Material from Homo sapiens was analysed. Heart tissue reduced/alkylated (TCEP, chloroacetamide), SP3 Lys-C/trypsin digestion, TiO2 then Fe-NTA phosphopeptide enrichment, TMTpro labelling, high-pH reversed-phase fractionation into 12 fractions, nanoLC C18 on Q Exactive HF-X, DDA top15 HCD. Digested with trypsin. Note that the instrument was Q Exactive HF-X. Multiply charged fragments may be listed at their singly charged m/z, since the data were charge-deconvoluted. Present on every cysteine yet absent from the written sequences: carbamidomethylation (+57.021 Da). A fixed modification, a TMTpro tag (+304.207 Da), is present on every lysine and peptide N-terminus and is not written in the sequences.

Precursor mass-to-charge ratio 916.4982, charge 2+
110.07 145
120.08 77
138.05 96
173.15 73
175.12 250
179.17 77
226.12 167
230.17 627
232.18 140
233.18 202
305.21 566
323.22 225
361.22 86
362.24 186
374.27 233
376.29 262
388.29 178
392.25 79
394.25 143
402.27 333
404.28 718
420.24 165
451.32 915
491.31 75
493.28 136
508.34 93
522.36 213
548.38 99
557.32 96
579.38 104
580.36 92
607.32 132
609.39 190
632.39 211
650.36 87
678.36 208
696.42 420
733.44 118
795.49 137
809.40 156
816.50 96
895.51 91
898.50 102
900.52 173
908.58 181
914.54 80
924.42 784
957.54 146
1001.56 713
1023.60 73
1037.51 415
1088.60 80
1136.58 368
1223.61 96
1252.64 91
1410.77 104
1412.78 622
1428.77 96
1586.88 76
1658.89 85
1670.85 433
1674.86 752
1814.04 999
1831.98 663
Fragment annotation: 451.32 y(1) +K; 522.36 y(2) +A; 609.39 y(3) +S; 696.42 y(4) +S; 795.49 y(5) +V; 908.58 y(6) +L; 1023.60 y(7) +D; 362.24 b(1) +G; 493.28 b(2) +M; 607.32 b(4) +GG; 678.36 b(5) +A; 809.40 b(6) +M; 924.42 b(7) +D; 1037.51 b(8) +L; 1136.58 b(9) +V; 1223.61 b(10) +S; 650.36 a(5); 305.21 cleaved tag
Proposed peptides:
1. GMGGAMDLVSSAK (confidence 0.99)
PTMs: only the fixed ones
Elemental formula: C65[13C]14H136N16[15N]4O24S2
Monoisotopic mass: 1830.9829 Da
Error: -0.6 ppm
Share of listed intensity explained: 33%
Bonds covered: 11 of 12
Precursor neutral mass: 1830.982 Da